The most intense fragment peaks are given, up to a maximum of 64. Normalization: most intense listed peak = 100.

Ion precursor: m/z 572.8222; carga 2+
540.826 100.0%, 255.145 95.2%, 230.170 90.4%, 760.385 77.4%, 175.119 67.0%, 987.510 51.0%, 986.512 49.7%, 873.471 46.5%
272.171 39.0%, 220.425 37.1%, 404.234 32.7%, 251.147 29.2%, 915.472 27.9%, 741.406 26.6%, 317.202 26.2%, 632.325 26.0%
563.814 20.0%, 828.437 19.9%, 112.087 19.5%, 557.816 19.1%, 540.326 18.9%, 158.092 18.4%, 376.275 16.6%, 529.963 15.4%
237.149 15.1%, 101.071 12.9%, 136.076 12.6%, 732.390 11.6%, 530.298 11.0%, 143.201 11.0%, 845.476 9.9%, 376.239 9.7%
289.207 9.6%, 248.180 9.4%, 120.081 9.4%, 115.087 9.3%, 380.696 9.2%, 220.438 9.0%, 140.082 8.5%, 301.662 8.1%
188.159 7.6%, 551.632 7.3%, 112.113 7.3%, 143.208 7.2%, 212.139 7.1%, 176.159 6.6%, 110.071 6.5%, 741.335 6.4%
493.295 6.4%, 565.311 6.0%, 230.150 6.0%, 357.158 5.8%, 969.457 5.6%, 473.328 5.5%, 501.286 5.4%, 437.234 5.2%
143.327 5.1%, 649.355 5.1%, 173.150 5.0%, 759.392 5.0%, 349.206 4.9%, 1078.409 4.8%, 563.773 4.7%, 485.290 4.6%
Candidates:
#1 [TMT6plex]-SSPMQIPR, probability 0.99
Mods: a TMT 6/10/11-plex tag on the N-terminus
Chemical formula: C46[13C]4H86N13[15N]O14S
Precursor error: +2.2 ppm
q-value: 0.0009
Specificity: one end was not made by the enzyme
Order not shown by the fragments: none
Fragment annotation: 175.12 = y1 +R, 272.17 = y2 +P, 741.41 = y6, 828.44 = y7 +S, 317.20 = b1 +[TMT6plex]-S, 404.23 = b2 +S, 501.29 = b3 +P, 632.33 = b4 +M, 760.39 = b5 +Q, 873.47 = b6 +I, 158.09 = y1-NH3, 255.15 = y2-NH3, 289.21 = a1, 376.24 = a2, 732.39 = a5, 845.48 = a6, 563.81 = prec-H2O++, 357.16 = internal-PMQ, 101.07 = imm Q, 112.09 = imm R-NH3, 230.17 = intact tag

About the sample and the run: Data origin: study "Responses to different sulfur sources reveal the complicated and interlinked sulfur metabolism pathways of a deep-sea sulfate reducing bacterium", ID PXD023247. Sample species: Oceanidesulfovibrio marinus. Sample conditions: run type: fraction series; strain: CS1; material: cells. The proteins had been digested by trypsin. Fragmentation by HCD; spectra measured on Q Exactive Plus.